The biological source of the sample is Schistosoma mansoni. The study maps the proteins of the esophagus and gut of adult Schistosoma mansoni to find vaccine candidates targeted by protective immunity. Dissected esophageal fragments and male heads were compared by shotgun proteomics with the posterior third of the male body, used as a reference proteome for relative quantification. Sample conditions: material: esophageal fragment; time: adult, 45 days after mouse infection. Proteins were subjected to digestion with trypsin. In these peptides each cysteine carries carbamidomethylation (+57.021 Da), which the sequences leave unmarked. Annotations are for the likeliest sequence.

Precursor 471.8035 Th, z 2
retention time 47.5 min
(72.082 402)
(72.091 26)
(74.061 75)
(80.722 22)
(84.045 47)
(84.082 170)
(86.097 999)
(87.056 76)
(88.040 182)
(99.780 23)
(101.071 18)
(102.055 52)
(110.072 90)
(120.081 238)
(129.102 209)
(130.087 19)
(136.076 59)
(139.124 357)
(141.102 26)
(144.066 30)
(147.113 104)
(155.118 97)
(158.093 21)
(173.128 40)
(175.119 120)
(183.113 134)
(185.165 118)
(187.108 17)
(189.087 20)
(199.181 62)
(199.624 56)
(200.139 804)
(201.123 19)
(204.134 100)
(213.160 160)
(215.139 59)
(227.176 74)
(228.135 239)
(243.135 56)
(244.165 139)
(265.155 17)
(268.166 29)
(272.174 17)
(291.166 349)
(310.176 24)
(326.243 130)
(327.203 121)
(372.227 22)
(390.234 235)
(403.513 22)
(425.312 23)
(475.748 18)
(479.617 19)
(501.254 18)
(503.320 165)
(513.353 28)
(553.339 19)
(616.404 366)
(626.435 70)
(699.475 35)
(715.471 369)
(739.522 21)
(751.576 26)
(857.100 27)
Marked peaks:
m/z 72.082: imm(V)
m/z 84.082: imm(K-NH3)
m/z 86.097: imm(L/I)
m/z 87.056: a1
m/z 129.102: y1-H2O
m/z 130.087: y1-NH3
m/z 147.113: y1
m/z 185.165: internal-LV-CO
m/z 187.108: y2-NH3
m/z 199.181: internal-LI-CO
m/z 200.139: a2
m/z 204.134: y2
m/z 213.160: internal-LV
m/z 227.176: internal-LI
m/z 228.135: b2
m/z 291.166: y3
m/z 310.176: b3-NH3
m/z 326.243: internal-LVL
m/z 327.203: b3
m/z 372.227: y4-H2O
m/z 390.234: y4
m/z 425.312: internal-VLIV
m/z 503.320: y5
m/z 616.404: y6
m/z 715.471: y7
Proposed sequence: NLVLIVSGK
Conf.: confident, 99%
Molecular formula: C43H79N11O12; Intensity explained: 69%; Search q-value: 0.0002; Residues the ladder does not order: N1-L2